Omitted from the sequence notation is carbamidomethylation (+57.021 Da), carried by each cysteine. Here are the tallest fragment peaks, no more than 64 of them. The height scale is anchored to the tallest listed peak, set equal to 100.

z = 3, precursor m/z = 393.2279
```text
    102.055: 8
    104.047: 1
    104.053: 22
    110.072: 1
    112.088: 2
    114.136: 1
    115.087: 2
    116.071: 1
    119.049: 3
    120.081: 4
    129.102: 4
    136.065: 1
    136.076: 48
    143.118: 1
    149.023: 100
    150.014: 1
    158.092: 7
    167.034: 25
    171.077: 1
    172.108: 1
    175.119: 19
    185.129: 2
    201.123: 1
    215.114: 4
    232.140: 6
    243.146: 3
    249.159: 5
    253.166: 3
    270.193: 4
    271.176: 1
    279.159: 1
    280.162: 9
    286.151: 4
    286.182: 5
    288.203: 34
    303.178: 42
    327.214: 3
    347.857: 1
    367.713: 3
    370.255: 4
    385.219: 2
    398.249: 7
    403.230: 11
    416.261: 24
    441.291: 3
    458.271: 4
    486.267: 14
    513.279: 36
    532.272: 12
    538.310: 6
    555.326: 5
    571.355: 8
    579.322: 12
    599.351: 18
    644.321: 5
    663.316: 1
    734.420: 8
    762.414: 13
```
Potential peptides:
1) IRDTLYIAGR | 99%
Mass error: +0.3 ppm; Backbone bonds with an ion: 8 of 9; Protein: Semaphorin-6D (Sema6d, Q76KF0)
Marked peaks:
Imm-Y: 136.076
y3: 303.178
y4: 416.261
y1: 175.119
b5: 599.351
b4: 486.267
b6: 762.414
y5: 579.322
a5: 571.355
a6: 734.420
y4-18: 398.249
y1-17: 158.092
y2: 232.140
a4: 458.271
y2-17: 215.114
y3-17: 286.151
b2: 270.193
b2-17: 253.166
b3: 385.219
Imm-R-17: 112.088

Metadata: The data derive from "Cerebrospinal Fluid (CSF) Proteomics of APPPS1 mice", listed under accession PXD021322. Species: Mus musculus. Recorded for this sample: material: cerebrospinal fluid; time: adult. Digestion of the proteins employed trypsin. For these measurements the instrument was Q Exactive and fragmentation was done by HCD.